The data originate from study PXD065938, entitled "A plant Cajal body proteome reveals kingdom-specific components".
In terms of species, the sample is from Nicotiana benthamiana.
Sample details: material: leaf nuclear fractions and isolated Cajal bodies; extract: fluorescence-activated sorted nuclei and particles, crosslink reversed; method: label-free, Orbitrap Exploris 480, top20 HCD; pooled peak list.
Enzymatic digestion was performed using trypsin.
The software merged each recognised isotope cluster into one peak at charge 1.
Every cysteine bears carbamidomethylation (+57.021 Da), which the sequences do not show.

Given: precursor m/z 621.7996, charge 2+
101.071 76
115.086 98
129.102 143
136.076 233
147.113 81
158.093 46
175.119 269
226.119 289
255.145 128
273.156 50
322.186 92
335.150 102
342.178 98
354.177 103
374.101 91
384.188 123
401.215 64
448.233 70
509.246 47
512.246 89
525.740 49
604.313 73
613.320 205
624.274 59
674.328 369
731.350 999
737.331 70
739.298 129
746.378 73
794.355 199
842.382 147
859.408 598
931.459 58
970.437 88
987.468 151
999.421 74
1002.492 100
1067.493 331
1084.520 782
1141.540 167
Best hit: TGPQQGPEICR (0.99)
Chemical formula: C50H83N17O18S; Calculated monoisotopic mass: 1241.5823 Da; Mass error: +1.9 ppm; Bond coverage: 9 of 10; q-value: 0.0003; Precursor neutral mass: 1241.585 Da
Fragment annotation: imm(Q) = 101.071, y1-NH3 = 158.093, y1 = 175.119, internal-PQ = 226.119, y2 = 335.150, internal-PQQ = 354.177, b4 = 384.188, y3 = 448.233, b5 = 512.246, y5 = 674.328, y6 = 731.350, y7-NH3 = 842.382, y7 = 859.408, y8-NH3 = 970.437, y8 = 987.468, y9-NH3 = 1067.493, y9 = 1084.520, y10 = 1141.540